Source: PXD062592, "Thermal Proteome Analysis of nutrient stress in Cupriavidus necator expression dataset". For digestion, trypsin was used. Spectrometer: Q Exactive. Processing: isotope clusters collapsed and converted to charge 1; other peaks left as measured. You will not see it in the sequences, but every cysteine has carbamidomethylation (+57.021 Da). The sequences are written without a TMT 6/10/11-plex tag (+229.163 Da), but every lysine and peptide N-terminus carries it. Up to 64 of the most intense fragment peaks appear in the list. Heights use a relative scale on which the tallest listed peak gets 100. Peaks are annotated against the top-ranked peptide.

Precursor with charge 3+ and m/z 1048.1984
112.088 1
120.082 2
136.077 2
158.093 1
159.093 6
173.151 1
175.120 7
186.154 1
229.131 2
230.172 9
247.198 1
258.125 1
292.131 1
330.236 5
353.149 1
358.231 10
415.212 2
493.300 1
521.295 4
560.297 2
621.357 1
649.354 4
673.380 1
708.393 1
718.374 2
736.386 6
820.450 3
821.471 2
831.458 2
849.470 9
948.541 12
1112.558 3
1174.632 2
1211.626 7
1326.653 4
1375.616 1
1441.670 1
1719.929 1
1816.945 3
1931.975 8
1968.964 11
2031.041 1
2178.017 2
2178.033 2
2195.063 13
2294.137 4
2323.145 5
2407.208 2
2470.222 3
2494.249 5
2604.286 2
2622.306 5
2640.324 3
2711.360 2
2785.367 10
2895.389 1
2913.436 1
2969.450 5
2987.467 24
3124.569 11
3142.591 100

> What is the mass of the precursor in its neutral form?
3141.573 Da, the result of (m/z minus 1.00728) times 3.

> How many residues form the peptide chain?
25 residues long.

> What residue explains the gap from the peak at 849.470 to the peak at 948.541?
Spacing 99.071 -> valine (V), residue mass 99.068.

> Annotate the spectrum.
175.120 → y1 +R
560.297 → y5
673.380 → y6 +L
820.450 → y7 +F
1112.558 → y9 +YE
1211.626 → y10 +V
1326.653 → y11 +D
1441.670 → y12 +D
1968.964 → y17
2195.063 → y19 +PE
2294.137 → y20 +V
2407.208 → y21 +L
2494.249 → y22 +S
2622.306 → y23 +Q
2785.367 → y24 +Y
358.231 → b1 +Q
521.295 → b2 +Y
649.354 → b3 +Q
736.386 → b4 +S
849.470 → b5 +L
948.541 → b6 +V
1174.632 → b8 +PE
1816.945 → b14
1931.975 → b15 +D
2031.041 → b16 +V
2323.145 → b18 +YE
2470.222 → b19 +F
2640.324 → b21 +LG
2711.360 → b22 +A
158.093 → y1-NH3
229.131 → y2-NH3
415.212 → y3-NH3
2178.017 → y19-NH3
2604.286 → y23-H2O
718.374 → b4-H2O
831.458 → b5-H2O
330.236 → a1
493.300 → a2
621.357 → a3
708.393 → a4
821.471 → a5
3142.591 → parent
258.125 → internal-AW
292.131 → internal-YQ
112.088 → imm. R-NH3
120.082 → imm. F
136.077 → imm. Y
159.093 → imm. W
230.172 → cleaved tag

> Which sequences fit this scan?
  QYQSLVPEGSINRDDVYEFLGAWAR | 99%

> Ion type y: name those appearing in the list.
y1, y5, y6, y7, y9, y10, y11, y12, y17, y19, y20, y21, y22, y23 and y24.